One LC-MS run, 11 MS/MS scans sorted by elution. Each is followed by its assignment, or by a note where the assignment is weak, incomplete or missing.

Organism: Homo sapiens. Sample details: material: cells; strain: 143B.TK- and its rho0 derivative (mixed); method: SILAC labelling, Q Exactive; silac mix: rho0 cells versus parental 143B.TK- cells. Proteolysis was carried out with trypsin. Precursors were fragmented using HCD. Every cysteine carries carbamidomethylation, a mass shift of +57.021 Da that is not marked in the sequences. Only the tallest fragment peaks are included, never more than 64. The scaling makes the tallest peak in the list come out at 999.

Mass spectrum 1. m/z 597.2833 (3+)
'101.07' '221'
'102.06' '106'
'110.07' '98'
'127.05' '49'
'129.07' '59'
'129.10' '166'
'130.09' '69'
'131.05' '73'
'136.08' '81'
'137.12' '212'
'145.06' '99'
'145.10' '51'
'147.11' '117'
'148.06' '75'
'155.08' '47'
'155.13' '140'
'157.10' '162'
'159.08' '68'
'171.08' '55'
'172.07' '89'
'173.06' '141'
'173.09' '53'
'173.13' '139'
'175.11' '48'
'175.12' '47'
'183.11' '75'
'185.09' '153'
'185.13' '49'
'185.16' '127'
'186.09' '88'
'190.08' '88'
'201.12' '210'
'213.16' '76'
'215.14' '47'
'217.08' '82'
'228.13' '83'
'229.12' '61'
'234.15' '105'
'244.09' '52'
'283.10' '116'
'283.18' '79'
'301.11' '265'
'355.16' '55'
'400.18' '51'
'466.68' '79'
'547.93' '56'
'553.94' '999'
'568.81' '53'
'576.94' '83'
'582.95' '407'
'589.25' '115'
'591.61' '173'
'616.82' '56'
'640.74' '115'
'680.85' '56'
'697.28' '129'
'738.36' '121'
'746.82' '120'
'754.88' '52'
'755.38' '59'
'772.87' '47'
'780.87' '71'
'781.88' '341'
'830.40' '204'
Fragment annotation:
147.11 y1
234.15 y2
680.85 y11^2+
738.36 y12^2+
781.88 y13^2+
830.40 y14^2+
553.94 y14^3+
131.05 b1
129.10 y1-H2O
130.09 y1-NH3
772.87 y13-H2O^2+
591.61 precursor-NH3^3+
101.07 Imm-Q
102.06 Imm-E
110.07 Imm-H
136.08 Imm-Y
Top hit: [Carbamyl]-SPSDEYKDNLHQVSK (confidence 90%)
Order not fixed by the main ion series: E5-V13

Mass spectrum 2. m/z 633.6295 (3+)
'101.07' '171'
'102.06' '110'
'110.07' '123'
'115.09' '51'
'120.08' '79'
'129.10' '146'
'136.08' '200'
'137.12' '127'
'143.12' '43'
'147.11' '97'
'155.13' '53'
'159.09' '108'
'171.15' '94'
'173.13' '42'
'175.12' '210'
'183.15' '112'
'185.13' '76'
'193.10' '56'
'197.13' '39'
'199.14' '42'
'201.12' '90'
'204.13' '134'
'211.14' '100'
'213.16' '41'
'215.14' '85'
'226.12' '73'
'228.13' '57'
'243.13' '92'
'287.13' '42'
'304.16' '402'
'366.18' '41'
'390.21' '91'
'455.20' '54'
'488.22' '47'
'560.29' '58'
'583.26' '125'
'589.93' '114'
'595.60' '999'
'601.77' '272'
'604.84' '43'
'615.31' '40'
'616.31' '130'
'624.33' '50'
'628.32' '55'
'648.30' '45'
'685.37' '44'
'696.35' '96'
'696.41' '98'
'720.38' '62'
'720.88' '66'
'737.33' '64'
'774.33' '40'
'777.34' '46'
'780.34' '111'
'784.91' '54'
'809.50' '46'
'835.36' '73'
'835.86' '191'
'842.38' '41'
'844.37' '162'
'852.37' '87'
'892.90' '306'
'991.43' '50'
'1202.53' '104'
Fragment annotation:
147.11 y1
204.13 y2
390.21 y3
648.30 y5
777.34 y6
991.43 y8
1202.53 y10
601.77 y10^2+
780.34 y13^2+
844.37 y14^2+
892.90 y15^2+
595.60 y15^3+
211.14 b2
696.35 b6
129.10 y1-H2O
835.36 y14-H2O^2+
835.86 y14-NH3^2+
183.15 a2
583.26 internal PQGYH
101.07 Imm-Q
102.06 Imm-E
110.07 Imm-H
136.08 Imm-Y
159.09 Imm-W
Top hit: LPQGYHPNDVEEEWGK with an M+1 precursor (confidence 90%)
Order not fixed by the main ion series: G4-H6, P7-N8, D9-V10

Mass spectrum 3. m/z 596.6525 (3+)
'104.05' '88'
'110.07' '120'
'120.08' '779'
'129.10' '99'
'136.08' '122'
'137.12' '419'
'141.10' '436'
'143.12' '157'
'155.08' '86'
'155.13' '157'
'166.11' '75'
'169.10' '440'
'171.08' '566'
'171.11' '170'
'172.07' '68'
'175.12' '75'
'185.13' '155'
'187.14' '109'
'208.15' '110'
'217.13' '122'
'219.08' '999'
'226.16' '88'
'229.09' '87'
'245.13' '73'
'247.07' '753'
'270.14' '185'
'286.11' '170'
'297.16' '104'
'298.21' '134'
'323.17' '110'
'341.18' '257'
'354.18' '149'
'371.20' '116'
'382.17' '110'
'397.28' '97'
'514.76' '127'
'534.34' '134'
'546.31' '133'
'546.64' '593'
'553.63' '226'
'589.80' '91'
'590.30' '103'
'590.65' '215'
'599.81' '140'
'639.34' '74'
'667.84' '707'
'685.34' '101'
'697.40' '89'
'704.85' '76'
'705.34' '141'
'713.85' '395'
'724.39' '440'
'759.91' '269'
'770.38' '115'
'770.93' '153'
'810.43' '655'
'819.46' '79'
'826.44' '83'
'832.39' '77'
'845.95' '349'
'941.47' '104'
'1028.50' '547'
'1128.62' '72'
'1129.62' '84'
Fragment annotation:
175.12 y1
166.11 y2^2+
589.80 y10^2+
639.34 y11^2+
667.84 y12^2+
724.39 y13^2+
759.91 y14^2+
810.43 y15^2+
845.95 y16^2+
169.10 b2
270.14 b3
341.18 b4
323.17 b4-H2O
141.10 a2
590.65 precursor-H2O^3+
120.08 Imm-F
590.30 y10^2+ iso1
Top hit: PATAIGVIGNFTDAERR (confidence 99%)
Order not fixed by the main ion series: I8-E15

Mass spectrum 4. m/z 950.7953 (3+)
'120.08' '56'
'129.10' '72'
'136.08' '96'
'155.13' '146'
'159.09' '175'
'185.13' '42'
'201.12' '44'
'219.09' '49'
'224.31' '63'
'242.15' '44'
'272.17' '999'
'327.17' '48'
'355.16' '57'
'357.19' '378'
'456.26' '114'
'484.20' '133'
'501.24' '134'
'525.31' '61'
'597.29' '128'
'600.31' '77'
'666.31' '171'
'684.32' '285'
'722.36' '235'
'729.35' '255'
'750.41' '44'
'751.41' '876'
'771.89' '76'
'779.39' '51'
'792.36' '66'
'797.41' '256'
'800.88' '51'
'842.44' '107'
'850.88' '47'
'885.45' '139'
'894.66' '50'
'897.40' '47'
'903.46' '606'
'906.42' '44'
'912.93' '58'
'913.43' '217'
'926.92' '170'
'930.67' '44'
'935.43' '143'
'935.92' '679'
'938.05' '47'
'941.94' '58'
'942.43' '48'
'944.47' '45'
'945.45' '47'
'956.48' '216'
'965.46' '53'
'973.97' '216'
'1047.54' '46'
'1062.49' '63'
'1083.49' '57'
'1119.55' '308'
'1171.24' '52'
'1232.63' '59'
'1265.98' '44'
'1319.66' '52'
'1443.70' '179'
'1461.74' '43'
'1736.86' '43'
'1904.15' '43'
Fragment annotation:
272.17 y2
501.24 y4
600.31 y5
729.35 y6
842.44 y7
956.48 y8
1119.55 y9
1232.63 y10
1319.66 y11
973.97 y17^2+
903.46 b8
965.46 y17-NH3^2+
885.45 b8-H2O
944.47 precursor-H2O^3+
136.08 Imm-Y
Top hit: KMDTVQSIPNNSTNSLYNLEVNDPR with an M+1 precursor (confidence 85%) / something else (confidence 15%)
Order not fixed by the main ion series: K1-I8, P9-N14, N22-D23, P24-R25

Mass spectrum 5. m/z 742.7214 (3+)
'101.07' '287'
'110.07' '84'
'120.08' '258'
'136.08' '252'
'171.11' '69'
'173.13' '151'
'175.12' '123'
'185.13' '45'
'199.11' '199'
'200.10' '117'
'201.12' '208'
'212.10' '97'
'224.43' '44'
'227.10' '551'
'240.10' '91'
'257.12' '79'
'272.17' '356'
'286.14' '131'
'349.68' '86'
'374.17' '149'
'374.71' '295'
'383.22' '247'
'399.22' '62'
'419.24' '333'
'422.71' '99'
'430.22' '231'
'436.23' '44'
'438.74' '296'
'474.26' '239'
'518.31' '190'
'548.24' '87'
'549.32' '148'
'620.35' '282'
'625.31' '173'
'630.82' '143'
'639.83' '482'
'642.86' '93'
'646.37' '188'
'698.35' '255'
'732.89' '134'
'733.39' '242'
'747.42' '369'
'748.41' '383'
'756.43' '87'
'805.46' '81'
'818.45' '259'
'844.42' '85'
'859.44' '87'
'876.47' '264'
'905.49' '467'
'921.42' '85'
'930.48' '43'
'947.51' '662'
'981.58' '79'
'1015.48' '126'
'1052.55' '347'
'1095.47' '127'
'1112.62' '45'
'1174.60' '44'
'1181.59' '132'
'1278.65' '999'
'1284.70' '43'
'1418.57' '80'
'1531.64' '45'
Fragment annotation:
175.12 y1
272.17 y2
419.24 y3
518.31 y4
646.37 y5
747.42 y6
818.45 y7
905.49 y8
1052.55 y9
1181.59 y10
1278.65 y11
639.83 y11^2+
185.13 b2
436.23 b4
549.32 b5
620.35 b6
748.41 b7
374.71 b7^2+
876.47 b8
438.74 b8^2+
947.51 b9
474.26 b9^2+
630.82 y11-H2O^2+
859.44 b8-NH3
430.22 b8-NH3^2+
930.48 b9-NH3
199.11 internal PE-CO
200.10 internal AQ
227.10 internal PE
257.12 internal QQ
374.17 internal PEF
101.07 Imm-Q
110.07 Imm-H
120.08 Imm-F
Top hit: ALHNLAQQAPEFSATQVFPR with an M+1 precursor (confidence 90%)
Order not fixed by the main ion series: A1-L2, H3-N4

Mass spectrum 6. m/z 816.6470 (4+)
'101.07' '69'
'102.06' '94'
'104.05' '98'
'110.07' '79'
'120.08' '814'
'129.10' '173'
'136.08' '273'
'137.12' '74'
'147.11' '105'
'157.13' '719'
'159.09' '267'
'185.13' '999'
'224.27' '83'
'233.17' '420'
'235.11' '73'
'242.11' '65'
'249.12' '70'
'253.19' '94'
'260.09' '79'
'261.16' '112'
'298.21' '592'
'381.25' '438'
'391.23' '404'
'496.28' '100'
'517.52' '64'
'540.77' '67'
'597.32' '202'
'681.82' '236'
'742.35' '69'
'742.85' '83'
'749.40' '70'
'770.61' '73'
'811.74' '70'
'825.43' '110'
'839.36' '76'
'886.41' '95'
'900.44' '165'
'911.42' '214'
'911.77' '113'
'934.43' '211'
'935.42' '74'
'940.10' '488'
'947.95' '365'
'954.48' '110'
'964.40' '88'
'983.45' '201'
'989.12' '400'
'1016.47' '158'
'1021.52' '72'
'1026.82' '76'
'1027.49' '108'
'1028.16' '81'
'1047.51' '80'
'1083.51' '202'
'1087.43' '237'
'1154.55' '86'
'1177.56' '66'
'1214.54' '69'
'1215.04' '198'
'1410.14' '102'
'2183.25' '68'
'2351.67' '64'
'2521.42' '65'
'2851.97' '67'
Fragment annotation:
147.11 y1
391.23 y3
540.77 y9^2+
947.95 y16^2+
1016.47 y17^2+
911.42 y23^3+
1410.14 y24^2+
742.35 y25^4+
770.61 y26^4+
185.13 b2
298.21 b3
129.10 y1-H2O
1083.51 b19-H2O^2+
157.13 a2
233.17 internal LF-CO
235.11 internal FS
261.16 internal LF
101.07 Imm-Q
102.06 Imm-E
110.07 Imm-H
120.08 Imm-F
Top hit: ALLFSN[Deamidated]NTQELHPDPFQTEDPFKSDPFK (confidence 30%) / ALLFSNN[Deamidated]TQELHPDPFQTEDPFKSDPFK (confidence 25%) / ALLFSNNTQELHPDPFQTEDPFKSDPFK with an M+1 precursor (confidence 15%) / ALLFSNNTQ[Deamidated]ELHPDPFQTEDPFKSDPFK (confidence 15%)

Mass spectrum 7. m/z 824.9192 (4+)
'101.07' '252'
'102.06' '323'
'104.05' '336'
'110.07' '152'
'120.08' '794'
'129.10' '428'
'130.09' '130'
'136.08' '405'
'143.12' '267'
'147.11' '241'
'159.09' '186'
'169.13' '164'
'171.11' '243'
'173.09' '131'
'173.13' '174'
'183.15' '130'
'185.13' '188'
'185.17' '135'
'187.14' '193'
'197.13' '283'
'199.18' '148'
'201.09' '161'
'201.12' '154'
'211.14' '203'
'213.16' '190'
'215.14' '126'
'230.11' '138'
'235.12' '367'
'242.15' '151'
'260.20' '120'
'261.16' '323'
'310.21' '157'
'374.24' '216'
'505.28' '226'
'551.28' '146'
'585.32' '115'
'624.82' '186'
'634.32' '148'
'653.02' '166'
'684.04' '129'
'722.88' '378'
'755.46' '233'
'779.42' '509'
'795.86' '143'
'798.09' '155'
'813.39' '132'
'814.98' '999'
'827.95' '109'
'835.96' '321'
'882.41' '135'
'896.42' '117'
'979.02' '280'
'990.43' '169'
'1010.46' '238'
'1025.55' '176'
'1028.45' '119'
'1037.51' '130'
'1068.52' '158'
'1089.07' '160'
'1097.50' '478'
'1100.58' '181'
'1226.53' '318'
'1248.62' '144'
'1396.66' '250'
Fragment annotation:
147.11 y1
261.16 y2
374.24 y3
505.28 y4
634.32 y5
896.42 y7
1010.46 y8
1097.50 y9
1226.53 y10
1396.66 y12
1037.51 y27^3+
551.28 b10^2+
1248.62 b11
624.82 b11^2+
722.88 b13^2+
779.42 b14^2+
835.96 b15^2+
979.02 b18^2+
653.02 b18^3+
129.10 y1-H2O
130.09 y1-NH3
143.12 internal GL-CO
169.13 internal PV-CO
171.11 internal GL
185.17 internal VL-CO
187.14 internal LT-CO
197.13 internal PV
213.16 internal VL
215.14 internal LT
230.11 internal QT
242.15 internal LQ
310.21 internal PVL
101.07 Imm-Q
102.06 Imm-E
104.05 Imm-M
120.08 Imm-F
Top hit: KGKEDLQTNSFPVLLTQGLESNDFEMLNK with an M+1 precursor (confidence 90%)
Order not fixed by the main ion series: K1-G2, K3-S10, P12-V13, T16-Q17, D23-F24

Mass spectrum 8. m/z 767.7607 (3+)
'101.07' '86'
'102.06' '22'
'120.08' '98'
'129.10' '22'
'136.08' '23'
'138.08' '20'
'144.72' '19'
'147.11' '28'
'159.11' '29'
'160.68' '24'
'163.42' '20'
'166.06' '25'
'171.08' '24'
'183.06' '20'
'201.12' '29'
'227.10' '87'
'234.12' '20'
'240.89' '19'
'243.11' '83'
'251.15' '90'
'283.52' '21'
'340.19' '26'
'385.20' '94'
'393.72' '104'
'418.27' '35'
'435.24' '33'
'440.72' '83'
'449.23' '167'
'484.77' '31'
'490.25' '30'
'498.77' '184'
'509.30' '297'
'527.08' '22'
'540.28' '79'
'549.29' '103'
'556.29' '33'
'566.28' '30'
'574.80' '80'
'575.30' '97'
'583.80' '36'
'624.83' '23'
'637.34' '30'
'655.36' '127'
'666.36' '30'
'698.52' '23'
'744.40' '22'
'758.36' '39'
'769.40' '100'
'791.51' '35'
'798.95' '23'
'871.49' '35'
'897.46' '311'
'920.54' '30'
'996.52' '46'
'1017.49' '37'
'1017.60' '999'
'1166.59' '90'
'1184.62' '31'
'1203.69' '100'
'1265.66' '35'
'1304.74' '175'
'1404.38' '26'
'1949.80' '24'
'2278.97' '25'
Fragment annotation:
147.11 y1
159.11 y3^2+
418.27 y4
791.51 y7
920.54 y8
1017.60 y9
509.30 y9^2+
1203.69 y11
1304.74 y12
251.15 b2
556.29 b5
655.36 b6
769.40 b7
385.20 b7^2+
897.46 b8
449.23 b8^2+
996.52 b9
498.77 b9^2+
549.29 b10^2+
1184.62 b11
129.10 y1-H2O
201.12 y4-NH3^2+
637.34 b6-H2O
440.72 b8-NH3^2+
490.25 b9-NH3^2+
540.28 b10-H2O^2+
1166.59 b11-H2O
583.80 b11-H2O^2+
1265.66 b12-H2O
227.10 internal PE
243.11 internal NQ
340.19 internal PEL
101.07 Imm-Q
102.06 Imm-E
120.08 Imm-F
Top hit: IHGFTVNQVTSVPELFLTAVK with an M+1 precursor (confidence 90%)
Order not fixed by the main ion series: I1-H2, G3-T5, L15-L17, A19-V20

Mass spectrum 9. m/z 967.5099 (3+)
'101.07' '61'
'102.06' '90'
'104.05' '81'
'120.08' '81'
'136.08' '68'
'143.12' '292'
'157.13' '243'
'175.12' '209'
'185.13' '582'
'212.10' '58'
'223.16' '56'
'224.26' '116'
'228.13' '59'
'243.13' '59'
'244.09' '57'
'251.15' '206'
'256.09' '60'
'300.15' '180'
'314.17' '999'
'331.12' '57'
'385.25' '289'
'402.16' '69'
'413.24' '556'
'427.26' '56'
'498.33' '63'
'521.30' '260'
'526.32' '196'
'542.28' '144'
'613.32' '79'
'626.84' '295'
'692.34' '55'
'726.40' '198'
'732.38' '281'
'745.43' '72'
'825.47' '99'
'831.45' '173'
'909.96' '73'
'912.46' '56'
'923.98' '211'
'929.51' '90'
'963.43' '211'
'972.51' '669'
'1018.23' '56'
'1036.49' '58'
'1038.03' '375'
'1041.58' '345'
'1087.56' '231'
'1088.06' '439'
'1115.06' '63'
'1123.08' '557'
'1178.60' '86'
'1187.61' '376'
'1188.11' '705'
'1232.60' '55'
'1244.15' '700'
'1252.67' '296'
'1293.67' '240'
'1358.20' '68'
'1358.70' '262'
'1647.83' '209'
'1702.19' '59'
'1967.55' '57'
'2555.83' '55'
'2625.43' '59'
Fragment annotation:
175.12 y1
732.38 y6
831.45 y7
1041.58 y9
521.30 y9^2+
1252.67 y11
626.84 y11^2+
923.98 y16^2+
972.51 y17^2+
1038.03 y18^2+
1087.56 y19^2+
1123.08 y20^2+
1187.61 y21^2+
1244.15 y22^2+
1293.67 y23^2+
1358.20 y24^2+
185.13 b2
314.17 b3
413.24 b4
526.32 b5
726.40 b7
825.47 b8
1647.83 b15
1178.60 y21-H2O^2+
157.13 a2
385.25 a4
498.33 a5
212.10 internal PN
223.16 internal HL-CO
243.13 internal LE
244.09 internal DQ
251.15 internal HL
300.15 internal AEV
692.34 internal PHLDQT
101.07 Imm-Q
102.06 Imm-E
104.05 Imm-M
120.08 Imm-F
1088.06 y19^2+ iso1
1188.11 y21^2+ iso1
1358.70 y24^2+ iso1
Top hit: LAEVLEAVMPHLDQTPNPLVSSVFHR with an M+1 precursor (confidence 90%)
Order not fixed by the main ion series: L1-A2, H11-T15, P16-N17, P18-L19, S21-H25

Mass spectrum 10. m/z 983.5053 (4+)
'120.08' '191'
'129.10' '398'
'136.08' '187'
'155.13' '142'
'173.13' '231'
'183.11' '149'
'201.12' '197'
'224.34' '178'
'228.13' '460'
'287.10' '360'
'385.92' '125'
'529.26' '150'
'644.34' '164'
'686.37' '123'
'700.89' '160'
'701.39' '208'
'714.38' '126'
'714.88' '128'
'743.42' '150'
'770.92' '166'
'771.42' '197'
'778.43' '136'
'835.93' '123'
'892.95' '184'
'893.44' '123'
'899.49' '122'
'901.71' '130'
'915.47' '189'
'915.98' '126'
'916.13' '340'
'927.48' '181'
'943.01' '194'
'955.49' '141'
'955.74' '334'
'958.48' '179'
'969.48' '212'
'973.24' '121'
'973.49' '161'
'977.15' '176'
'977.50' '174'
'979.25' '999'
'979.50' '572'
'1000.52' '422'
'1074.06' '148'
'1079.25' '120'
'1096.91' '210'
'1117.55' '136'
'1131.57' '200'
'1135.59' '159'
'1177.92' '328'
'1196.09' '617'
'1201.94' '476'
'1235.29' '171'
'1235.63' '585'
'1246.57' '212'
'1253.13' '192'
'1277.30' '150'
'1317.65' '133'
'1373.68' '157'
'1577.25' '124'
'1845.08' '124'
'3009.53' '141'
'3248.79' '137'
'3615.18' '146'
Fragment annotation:
701.39 y7
973.49 y10
686.37 y13^2+
778.43 y15^2+
899.49 y17^2+
943.01 y18^2+
1000.52 y19^2+
1074.06 y20^2+
1131.57 y21^2+
1196.09 y22^2+
1177.92 y32^3+
1235.29 y34^3+
228.13 b2
529.26 b5
714.38 b13^2+
770.92 b14^2+
892.95 b16^2+
955.49 y10-H2O
979.25 precursor-NH3^4+
120.08 Imm-F
714.88 b13^2+ iso1
771.42 b14^2+ iso1
979.50 precursor-NH3^4+ iso1
1235.63 y34^3+ iso1
Top hit: LNTAEDAKDVIKEIEDFDSLEALRLEGNTVGVEAAR (confidence 90%)
Order not fixed by the main ion series: L1-N2, T3-A4, D6-E13, L20-E21, A22-L23, R24-E26, G27-T29, V30-R36

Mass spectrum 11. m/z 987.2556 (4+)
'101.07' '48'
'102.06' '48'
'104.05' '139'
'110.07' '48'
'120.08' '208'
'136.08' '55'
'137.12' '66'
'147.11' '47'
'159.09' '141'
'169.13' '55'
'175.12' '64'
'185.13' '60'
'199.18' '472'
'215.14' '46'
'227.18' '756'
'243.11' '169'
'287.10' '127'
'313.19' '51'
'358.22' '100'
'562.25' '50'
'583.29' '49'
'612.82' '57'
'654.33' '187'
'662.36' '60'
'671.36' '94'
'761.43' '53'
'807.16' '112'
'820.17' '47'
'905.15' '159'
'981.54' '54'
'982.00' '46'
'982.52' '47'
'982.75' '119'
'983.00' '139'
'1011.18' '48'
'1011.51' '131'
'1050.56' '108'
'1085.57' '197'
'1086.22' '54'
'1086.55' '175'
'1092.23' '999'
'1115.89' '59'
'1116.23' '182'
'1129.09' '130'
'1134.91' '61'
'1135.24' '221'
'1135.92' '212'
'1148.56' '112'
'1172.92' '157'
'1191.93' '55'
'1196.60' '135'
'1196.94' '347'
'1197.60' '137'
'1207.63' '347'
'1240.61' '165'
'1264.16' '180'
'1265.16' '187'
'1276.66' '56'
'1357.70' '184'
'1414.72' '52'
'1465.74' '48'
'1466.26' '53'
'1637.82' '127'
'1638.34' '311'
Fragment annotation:
175.12 y1
1085.57 y19^2+
1129.09 y20^2+
1357.70 y24^2+
1465.74 y26^2+
1011.18 y27^3+
1116.23 y30^3+
1135.24 y31^3+
1196.94 y33^3+
1240.61 y34^3+
227.18 b2
358.22 b3
671.36 b7
583.29 b6-NH3
654.33 b7-NH3
199.18 a2
982.75 precursor-H2O^4+
983.00 precursor-NH3^4+
185.13 internal LA
243.11 internal ANG
562.25 internal PFTTD
102.06 Imm-E
104.05 Imm-M
110.07 Imm-H
120.08 Imm-F
136.08 Imm-Y
159.09 Imm-W
1011.51 y27^3+ iso1
Top hit: ILMANGAPFTTDWLGTSPLHLAAQ[Deamidated]YGHYSTTEVLLR (confidence 55%) / ILMANGAPFTTDWLGTSPLHLAAQYGHYSTTEVLLR with an M+1 precursor (confidence 35%) / something else (confidence 10%)
The extra dalton could be deamidation or an isotope peak.